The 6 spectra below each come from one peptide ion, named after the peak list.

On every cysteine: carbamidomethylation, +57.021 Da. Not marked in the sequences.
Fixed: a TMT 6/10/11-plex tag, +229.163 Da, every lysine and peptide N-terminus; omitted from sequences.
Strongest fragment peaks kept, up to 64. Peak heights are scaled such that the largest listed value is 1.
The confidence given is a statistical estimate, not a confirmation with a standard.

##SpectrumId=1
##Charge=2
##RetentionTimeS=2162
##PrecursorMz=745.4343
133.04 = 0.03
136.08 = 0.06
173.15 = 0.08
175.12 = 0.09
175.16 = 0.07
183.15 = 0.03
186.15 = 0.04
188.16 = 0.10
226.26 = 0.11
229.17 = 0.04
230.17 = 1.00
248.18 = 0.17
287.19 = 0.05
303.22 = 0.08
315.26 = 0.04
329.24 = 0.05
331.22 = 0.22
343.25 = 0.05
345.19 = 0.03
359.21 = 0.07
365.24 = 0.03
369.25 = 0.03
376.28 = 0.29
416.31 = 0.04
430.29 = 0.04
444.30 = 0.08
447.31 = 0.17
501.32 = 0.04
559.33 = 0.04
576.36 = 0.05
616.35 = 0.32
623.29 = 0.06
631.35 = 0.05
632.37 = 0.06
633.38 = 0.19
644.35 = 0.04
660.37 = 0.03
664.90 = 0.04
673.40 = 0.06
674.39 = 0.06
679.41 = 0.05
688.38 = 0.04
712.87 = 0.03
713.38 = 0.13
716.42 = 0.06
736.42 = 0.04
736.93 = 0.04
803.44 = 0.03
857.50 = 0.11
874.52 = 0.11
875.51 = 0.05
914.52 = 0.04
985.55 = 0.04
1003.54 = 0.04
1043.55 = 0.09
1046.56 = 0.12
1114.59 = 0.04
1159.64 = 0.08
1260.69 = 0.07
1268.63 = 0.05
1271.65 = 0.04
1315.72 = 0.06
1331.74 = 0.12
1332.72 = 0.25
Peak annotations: 230.17 is whole tag | 303.22 is a1 | 331.22 is b1 | 376.28 is y1 | 416.31 is a2 | 430.29 is y2-NH3 | 444.30 is b2 | 447.31 is y2 | 501.32 is b3 | 559.33 is y3-NH3 | 576.36 is y3 | 616.35 is b4 | 633.38 is y4 | 736.93 is parent-NH3^2+ | 857.50 is b6 | 874.52 is y6 | 914.52 is b7 | 1043.55 is b8 | 1046.56 is y8 | 1114.59 is b9 | 1159.64 is y9
Leading candidate: TIGDQLGEAK
Certainty: confident
Chemical formula: C59[13C]8H114N14[15N]2O21
Theoretical neutral mass: 1488.8554 Da
Protein's organism: Homo sapiens
Residues the ladder does not order: Q5-L6

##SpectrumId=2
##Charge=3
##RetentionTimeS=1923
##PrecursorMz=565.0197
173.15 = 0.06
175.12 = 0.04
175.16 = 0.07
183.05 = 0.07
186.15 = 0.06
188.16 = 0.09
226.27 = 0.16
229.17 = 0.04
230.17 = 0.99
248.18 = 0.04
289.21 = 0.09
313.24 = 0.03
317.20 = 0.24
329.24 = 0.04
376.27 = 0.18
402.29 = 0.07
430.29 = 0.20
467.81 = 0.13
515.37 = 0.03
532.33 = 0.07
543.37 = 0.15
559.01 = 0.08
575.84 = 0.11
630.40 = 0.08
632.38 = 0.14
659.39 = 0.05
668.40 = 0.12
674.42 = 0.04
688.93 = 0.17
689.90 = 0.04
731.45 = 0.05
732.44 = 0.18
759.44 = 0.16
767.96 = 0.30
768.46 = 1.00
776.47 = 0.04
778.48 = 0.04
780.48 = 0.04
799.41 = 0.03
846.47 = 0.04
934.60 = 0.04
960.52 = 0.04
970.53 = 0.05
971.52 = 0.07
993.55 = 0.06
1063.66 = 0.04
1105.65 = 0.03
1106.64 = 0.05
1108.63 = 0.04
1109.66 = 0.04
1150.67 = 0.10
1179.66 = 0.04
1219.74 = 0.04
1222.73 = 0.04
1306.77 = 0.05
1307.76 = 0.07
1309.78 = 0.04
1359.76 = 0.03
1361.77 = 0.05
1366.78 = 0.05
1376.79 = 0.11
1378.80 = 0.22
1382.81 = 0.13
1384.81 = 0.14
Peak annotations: 230.17 is whole tag | 289.21 is a1 | 317.20 is b1 | 376.27 is y1 | 402.29 is a2 | 430.29 is b2 | 467.81 is y4^2+ | 515.37 is a3 | 532.33 is y5^2+ | 543.37 is b3 | 559.01 is parent-H2O^3+ | 575.84 is y6^2+ | 630.40 is b4 | 632.38 is y7^2+ | 659.39 is b8^2+ | 688.93 is y8^2+ | 731.45 is a5 | 759.44 is b5 | 846.47 is b6 | 934.60 is y4 | 960.52 is b7 | 1063.66 is y5 | 1150.67 is y6
Leading candidate: SLLSESNKK
Certainty: confident
Chemical formula: C66[13C]12H136N15[15N]3O22
Theoretical neutral mass: 1692.0390 Da
Protein's organism: Homo sapiens
Residues the ladder does not order: none

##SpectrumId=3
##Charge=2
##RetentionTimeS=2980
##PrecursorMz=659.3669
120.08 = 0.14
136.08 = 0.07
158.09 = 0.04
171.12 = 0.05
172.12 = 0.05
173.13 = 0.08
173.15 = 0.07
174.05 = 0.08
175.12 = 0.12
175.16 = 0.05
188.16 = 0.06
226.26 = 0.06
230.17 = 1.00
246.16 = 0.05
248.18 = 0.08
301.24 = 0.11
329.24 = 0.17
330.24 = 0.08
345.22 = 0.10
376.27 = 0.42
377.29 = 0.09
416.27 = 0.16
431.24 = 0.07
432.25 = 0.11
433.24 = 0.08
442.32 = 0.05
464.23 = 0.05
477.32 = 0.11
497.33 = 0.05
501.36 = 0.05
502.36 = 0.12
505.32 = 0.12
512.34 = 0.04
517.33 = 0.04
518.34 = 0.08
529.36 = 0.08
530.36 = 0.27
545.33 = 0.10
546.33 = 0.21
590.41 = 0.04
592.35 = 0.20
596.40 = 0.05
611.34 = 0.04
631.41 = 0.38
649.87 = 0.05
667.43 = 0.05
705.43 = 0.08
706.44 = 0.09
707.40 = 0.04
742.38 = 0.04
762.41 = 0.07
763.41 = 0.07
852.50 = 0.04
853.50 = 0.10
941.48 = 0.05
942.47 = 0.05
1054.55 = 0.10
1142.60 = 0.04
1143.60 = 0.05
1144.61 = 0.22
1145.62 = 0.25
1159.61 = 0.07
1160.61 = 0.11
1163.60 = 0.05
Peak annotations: 120.08 is Imm-F | 230.17 is whole tag | 376.27 is y1 | 505.32 is y2 | 611.34 is b3 | 707.40 is y4 | 742.38 is b4 | 941.48 is y6 | 942.47 is b6
Leading candidate: FFSMAEK
Certainty: fairly confident
Chemical formula: C56[13C]8H98N10[15N]2O15S
Theoretical neutral mass: 1316.7204 Da
Protein's organism: Homo sapiens
Residues the ladder does not order: F2-S3

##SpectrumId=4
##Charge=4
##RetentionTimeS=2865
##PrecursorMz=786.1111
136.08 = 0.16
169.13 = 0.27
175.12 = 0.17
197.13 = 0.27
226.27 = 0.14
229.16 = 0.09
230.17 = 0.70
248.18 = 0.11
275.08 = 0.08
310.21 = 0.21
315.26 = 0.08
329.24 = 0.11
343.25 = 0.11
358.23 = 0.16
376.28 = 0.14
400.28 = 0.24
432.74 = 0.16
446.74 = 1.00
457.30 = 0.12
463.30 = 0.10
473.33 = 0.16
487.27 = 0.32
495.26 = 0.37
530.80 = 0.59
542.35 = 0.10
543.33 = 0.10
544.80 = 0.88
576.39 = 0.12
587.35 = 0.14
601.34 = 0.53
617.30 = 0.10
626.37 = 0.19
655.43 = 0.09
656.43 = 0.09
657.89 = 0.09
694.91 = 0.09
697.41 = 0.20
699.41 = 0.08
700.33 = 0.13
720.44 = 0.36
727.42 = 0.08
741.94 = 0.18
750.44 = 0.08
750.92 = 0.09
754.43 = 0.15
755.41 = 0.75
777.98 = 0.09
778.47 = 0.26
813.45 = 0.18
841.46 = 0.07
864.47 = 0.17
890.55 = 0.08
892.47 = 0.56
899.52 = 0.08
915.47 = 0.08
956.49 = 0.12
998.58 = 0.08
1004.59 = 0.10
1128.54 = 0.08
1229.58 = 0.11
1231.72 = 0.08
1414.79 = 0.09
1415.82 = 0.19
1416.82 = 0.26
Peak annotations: 136.08 is Imm-Y | 175.12 is y1 | 230.17 is whole tag | 358.23 is b1 | 487.27 is b2 | 617.30 is y5 | 697.41 is b4 | 754.43 is b5 | 841.46 is b6 | 956.49 is b7 | 1229.58 is b10
Leading candidate: QEPLGSDSEGVNCLAYDEAIM(+15.99)AQQDR
Certainty: fairly confident
Chemical formula: C126[13C]4H206N35[15N]O50S2
Theoretical neutral mass: 3140.4229 Da
Protein's organism: Homo sapiens
Residues the ladder does not order: P3-L4, S8-G10, V11-M21, A22-D25

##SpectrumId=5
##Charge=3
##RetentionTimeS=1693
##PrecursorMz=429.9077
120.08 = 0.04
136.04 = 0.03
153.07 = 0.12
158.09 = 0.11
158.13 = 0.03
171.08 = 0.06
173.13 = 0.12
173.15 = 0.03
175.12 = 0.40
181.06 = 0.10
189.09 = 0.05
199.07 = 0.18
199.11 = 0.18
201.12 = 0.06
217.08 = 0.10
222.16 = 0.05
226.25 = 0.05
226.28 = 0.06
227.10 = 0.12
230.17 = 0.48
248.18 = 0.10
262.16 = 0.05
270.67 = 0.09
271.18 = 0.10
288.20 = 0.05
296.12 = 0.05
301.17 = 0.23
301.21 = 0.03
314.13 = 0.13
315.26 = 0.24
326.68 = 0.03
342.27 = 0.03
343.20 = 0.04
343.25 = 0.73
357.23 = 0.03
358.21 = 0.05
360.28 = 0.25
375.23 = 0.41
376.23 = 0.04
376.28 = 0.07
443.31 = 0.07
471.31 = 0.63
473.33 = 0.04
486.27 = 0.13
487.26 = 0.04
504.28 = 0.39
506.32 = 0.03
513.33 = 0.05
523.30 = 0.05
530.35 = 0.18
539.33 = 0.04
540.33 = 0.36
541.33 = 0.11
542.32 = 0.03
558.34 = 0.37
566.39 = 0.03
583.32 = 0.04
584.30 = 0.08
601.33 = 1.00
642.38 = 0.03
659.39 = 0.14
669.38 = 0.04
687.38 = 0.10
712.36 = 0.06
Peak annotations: 158.09 is y1-NH3 | 173.13 is int. SI-CO | 175.12 is y1 | 189.09 is int. SE-CO | 199.07 is int. SE-H2O | 199.11 is int. EP-CO | 201.12 is int. SI | 217.08 is int. SE | 227.10 is int. EP | 230.17 is whole tag | 271.18 is y2-NH3 | 288.20 is y2 | 296.12 is int. SEP-H2O | 301.17 is y5^2+ | 314.13 is int. SEP | 315.26 is a1 | 343.25 is b1 | 357.23 is y3-H2O | 358.21 is y3-NH3 | 375.23 is y3 | 443.31 is a2 | 471.31 is b2 | 486.27 is y4-H2O | 504.28 is y4 | 530.35 is a3 | 540.33 is b3-H2O | 558.34 is b3 | 583.32 is y5-H2O | 584.30 is y5-NH3 | 601.33 is y5 | 659.39 is a4 | 669.38 is b4-H2O | 687.38 is b4 | 712.36 is y6-H2O
Leading candidate: LQSEPESIR
Certainty: confident
Chemical formula: C52[13C]4H95N14[15N]O19
Theoretical neutral mass: 1286.7033 Da
Protein's organism: Homo sapiens
Residues the ladder does not order: none

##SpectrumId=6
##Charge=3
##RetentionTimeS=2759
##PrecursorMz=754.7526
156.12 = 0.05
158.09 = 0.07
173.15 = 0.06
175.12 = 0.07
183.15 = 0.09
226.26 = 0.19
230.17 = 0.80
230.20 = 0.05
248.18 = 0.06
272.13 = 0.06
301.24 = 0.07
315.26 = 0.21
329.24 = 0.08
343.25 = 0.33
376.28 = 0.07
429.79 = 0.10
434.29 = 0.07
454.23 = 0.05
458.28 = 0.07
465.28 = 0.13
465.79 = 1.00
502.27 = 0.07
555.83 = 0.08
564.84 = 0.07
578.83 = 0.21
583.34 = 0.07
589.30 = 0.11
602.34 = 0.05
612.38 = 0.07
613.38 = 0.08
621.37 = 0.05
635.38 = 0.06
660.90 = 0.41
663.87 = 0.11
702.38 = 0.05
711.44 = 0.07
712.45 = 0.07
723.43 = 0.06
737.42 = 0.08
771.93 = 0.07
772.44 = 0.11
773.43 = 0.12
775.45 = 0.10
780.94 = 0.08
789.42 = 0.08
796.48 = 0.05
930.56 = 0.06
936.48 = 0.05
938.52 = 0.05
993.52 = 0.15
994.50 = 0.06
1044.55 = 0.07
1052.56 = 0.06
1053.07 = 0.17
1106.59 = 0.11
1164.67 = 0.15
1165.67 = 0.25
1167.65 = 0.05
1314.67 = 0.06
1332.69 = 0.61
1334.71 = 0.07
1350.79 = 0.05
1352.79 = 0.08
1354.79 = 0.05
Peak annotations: 158.09 is y1-NH3 | 175.12 is y1 | 230.17 is whole tag | 272.13 is y3-NH3 | 301.24 is a1 | 329.24 is b1 | 458.28 is b2 | 465.79 is b4^2+ | 502.27 is y6 | 578.83 is b6^2+ | 589.30 is y7 | 602.34 is int. EKD | 635.38 is b7^2+ | 702.38 is y8 | 737.42 is b9^2+ | 771.93 is b10-H2O^2+ | 780.94 is b10^2+ | 789.42 is y9 | 930.56 is b4 | 936.48 is y10 | 993.52 is y11 | 1106.59 is y12 | 1314.67 is y14-H2O | 1332.69 is y14
Leading candidate: VEKDPELGFSISGGVGGR
Certainty: confident
Chemical formula: C94[13C]8H166N24[15N]2O31
Theoretical neutral mass: 2261.2421 Da
Protein's organism: Homo sapiens
Residues the ladder does not order: K3-D4, P5-E6, G13-G17

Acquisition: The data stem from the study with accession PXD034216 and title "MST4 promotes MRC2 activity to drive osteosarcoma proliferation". organism=Homo sapiens. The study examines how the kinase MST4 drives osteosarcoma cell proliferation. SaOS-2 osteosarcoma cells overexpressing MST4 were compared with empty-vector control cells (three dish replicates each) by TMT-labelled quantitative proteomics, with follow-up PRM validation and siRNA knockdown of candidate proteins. The sample: strain: SaOS-2; material: osteosarcoma cells; tmt mix: MST4 overexpression and empty vector control, three replicates each. The digesting enzyme was trypsin. Fragment spectra were generated by HCD and measured on Orbitrap Fusion.